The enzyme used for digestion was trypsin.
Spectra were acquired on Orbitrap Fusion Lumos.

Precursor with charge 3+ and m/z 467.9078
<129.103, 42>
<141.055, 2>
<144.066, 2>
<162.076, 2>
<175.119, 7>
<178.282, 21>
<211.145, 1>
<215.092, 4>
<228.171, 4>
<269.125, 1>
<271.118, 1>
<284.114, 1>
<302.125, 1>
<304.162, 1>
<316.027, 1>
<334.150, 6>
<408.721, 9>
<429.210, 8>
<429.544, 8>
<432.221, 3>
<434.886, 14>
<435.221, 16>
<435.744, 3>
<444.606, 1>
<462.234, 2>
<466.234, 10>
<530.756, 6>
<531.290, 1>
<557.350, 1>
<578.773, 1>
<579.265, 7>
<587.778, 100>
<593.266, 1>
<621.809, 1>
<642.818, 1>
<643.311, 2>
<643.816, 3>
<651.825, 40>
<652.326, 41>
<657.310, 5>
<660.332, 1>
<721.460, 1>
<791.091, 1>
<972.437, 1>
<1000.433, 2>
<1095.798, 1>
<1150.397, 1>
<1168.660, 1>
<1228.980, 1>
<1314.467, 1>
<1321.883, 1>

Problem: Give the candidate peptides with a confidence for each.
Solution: VKNEDREVQER - secure

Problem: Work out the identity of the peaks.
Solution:
175.12	y1
211.15	b2-NH3
228.17	b2
304.16	y2
408.72	y6²⁺
432.22	y3
434.89	y10³⁺
435.22	y10³⁺+i
462.23	precursor-NH3³⁺
466.23	y7²⁺
530.76	y8²⁺
531.29	y4
578.77	y9-H2O²⁺
579.27	y9-NH3²⁺
587.78	y9²⁺
642.82	y10-H2O²⁺
643.31	y5-NH3
651.83	y10²⁺
652.33	y10²⁺+i
660.33	y5